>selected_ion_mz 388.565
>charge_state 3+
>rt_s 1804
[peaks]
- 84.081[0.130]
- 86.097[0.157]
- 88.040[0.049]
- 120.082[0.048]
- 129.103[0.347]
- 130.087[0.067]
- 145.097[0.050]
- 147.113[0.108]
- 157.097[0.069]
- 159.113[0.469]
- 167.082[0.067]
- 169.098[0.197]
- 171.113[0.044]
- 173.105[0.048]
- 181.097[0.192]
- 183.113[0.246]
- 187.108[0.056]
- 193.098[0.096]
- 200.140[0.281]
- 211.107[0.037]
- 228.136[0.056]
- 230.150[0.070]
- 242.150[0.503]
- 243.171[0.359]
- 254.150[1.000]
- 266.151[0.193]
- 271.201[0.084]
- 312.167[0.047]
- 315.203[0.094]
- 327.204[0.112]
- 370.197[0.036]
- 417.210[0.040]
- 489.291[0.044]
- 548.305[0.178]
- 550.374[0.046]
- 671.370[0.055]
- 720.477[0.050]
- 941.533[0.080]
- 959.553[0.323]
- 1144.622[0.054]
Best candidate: SVQEGIKFKK
Conf.: 90%
Chemical formula: C53H90N14O15
Calculated mass: 1162.6710 Da
Backbone bonds with an ion: 4 of 9
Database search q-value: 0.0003
From protein: Amidophosphoribosyltransferase (PPAT, Q06203)
Species: Homo sapiens
Peak assignments:
ion	m/z
a2	159.11
y1-H2O	129.10
y8-H2O	959.55
b2-H2O	169.10
immonium L/I	86.10
immonium K-NH3	84.08
y1	147.11
y1-NH3	130.09
b2	187.11
y6	720.48
immonium F	120.08
y4	550.37
y8++	489.29

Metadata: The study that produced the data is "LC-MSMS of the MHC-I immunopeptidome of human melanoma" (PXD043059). Sample: Homo sapiens. Experimental condition: extract: MHC class I immunoprecipitated peptides. These are peptides measured without any protease digest. Analysis was carried out on orbitrap.